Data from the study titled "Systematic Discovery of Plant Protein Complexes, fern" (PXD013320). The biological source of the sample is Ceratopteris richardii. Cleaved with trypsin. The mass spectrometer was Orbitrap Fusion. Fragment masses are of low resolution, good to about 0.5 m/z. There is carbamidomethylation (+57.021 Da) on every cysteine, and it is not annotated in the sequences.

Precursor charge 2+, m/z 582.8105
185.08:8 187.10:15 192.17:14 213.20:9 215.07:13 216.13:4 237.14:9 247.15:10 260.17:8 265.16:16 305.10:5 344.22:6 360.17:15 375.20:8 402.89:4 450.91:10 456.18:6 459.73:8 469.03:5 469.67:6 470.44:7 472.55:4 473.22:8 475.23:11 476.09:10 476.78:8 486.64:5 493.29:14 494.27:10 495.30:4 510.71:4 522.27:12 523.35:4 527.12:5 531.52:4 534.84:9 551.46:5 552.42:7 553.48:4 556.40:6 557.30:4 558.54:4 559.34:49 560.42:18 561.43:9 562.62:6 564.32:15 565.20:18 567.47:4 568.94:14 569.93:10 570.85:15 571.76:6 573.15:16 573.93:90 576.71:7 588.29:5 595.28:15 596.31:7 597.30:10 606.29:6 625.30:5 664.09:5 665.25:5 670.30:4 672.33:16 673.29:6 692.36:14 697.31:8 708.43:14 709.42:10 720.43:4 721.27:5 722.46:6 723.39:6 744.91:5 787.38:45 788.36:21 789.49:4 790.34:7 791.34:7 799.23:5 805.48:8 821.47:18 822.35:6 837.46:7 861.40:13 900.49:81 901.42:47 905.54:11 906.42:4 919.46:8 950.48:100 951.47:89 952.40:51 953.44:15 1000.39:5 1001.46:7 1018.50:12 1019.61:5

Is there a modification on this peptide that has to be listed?
No, there is none to report.

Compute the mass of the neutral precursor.
1163.606 Da, where the mass equals 2 times (m/z − 1.00728).

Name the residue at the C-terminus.
K, lysine.

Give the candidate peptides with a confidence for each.
YTIDLPSDIK
Confidence in the match: secure, 99%

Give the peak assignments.
a2 at 237.14; b2-18 at 247.15; y2 at 260.17; b2 at 265.16; b3-18 at 360.17; y3 at 375.20; y8^2 at 450.91; b4-18 at 475.23; b4 at 493.29; y5 at 559.34; y5 M+1 at 560.42; parent-18^2 at 573.93; b5-18 at 588.29; b5 at 606.29; y6 at 672.33; y6 M+1 at 673.29; y7 at 787.38; y7 M+1 at 788.36; b7 at 790.34; y8 at 900.49; y8 M+1 at 901.42; b8 at 905.54; b8 M+1 at 906.42; b9 at 1018.50; b9 M+1 at 1019.61

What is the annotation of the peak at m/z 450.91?
m/z: 450.91 | Ion: y8^2 | Description: the last 8 residues (IDLPSDIK), charge 2+

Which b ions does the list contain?
b2, b4, b5, b7, b8 and b9.

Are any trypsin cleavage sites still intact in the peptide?
Zero missed sites.